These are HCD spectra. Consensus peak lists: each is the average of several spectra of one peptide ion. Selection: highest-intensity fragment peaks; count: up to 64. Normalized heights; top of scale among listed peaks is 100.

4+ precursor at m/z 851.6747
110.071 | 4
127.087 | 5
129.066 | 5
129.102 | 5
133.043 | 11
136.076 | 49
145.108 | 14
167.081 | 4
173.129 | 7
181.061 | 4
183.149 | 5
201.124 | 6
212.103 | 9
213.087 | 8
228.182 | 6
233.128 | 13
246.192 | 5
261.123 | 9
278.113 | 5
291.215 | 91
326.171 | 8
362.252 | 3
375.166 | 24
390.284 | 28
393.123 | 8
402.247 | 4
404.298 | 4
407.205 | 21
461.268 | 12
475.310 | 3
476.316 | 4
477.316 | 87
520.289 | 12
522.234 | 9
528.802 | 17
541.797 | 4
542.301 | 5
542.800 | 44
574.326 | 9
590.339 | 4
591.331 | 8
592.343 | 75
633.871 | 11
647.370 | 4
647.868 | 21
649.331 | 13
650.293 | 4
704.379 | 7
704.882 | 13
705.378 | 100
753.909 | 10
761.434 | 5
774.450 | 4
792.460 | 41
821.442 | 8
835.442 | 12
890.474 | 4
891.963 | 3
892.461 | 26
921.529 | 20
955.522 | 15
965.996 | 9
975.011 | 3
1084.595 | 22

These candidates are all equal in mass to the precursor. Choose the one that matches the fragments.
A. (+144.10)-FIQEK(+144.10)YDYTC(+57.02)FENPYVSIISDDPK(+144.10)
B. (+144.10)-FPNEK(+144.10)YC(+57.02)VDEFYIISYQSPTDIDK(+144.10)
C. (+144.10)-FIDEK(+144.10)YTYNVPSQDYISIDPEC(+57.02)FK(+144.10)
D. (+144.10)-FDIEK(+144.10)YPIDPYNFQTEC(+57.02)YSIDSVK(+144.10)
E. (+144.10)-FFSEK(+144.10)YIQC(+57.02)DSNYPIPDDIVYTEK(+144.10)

D, peptide (+144.10)-FDIEK(+144.10)YPIDPYNFQTEC(+57.02)YSIDSVK(+144.10). Matches (b and y ions) = 3 for A, 2 for B, 7 for C, 20 for D and 1 for E.

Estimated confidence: near certain
What each peak is: 133.043 (imm. C(cam)); 136.076 (imm. Y); 145.108 (tag ion); 173.129 (internal-SI-CO); 201.124 (internal-SI); 213.087 (internal-DP); 233.128 (internal-YP-CO); 261.123 (internal-YP); 278.113 (internal-YN); 291.215 (y1); 326.171 (internal-PID); 375.166 (internal-PYN); 390.284 (y2); 402.247 (internal-EK(+144.10)); 407.205 (b2); 461.268 (b5^2); 477.316 (y3); 520.289 (b3); 522.234 (internal-PYNF); 542.800 (b6^2); 574.326 (y4-H2O); 591.331 (b7^2); 592.343 (y4); 647.868 (b8^2); 649.331 (b4); 650.293 (internal-PYNFQ); 705.378 (b9^2); 753.909 (b10^2); 774.450 (y6-H2O); 792.460 (y6); 835.442 (b11^2); 892.461 (b12^2); 921.529 (b5); 955.522 (y7); 965.996 (b13^2); 1084.595 (b6)